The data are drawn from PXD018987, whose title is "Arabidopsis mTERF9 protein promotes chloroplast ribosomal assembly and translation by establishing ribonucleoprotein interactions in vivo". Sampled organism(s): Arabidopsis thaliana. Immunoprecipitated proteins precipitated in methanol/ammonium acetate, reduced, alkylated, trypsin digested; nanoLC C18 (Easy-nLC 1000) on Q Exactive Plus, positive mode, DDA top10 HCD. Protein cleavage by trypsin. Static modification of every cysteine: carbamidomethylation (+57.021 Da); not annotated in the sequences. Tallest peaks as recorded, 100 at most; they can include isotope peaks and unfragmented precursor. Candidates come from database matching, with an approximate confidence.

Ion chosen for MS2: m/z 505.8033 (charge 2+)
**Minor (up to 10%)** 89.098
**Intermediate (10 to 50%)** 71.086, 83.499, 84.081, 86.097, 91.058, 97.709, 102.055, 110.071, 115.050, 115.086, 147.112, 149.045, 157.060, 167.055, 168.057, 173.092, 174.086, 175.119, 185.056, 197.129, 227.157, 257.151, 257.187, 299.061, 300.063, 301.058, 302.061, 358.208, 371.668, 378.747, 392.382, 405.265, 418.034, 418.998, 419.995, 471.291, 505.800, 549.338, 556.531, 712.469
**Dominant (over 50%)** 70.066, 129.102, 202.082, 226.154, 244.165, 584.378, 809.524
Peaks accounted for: [(70.066, "Imm-P"), (129.102, "y1-H2O"), (244.165, "y2"), (226.154, "y2-H2O"), (202.082, "b2"), (584.378, "y5"), (809.524, "y7"), (84.081, "Imm-K-NH3"), (185.056, "b2-NH3"), (147.112, "y1"), (174.086, "a2"), (358.208, "y3"), (712.469, "y6"), (405.265, "y7^2"), (86.097, "Imm-L/I"), (471.291, "y4"), (505.800, "precursor^2"), (227.157, "y2-H2O+i")]
Best candidate: SNPKIINPK
ID confidence: 99%
Molecular formula: C45H79N13O13; Monoisotopic mass: 1009.5920 Da; Measured neutral mass: 1009.592 Da; Termini: one end was not made by the enzyme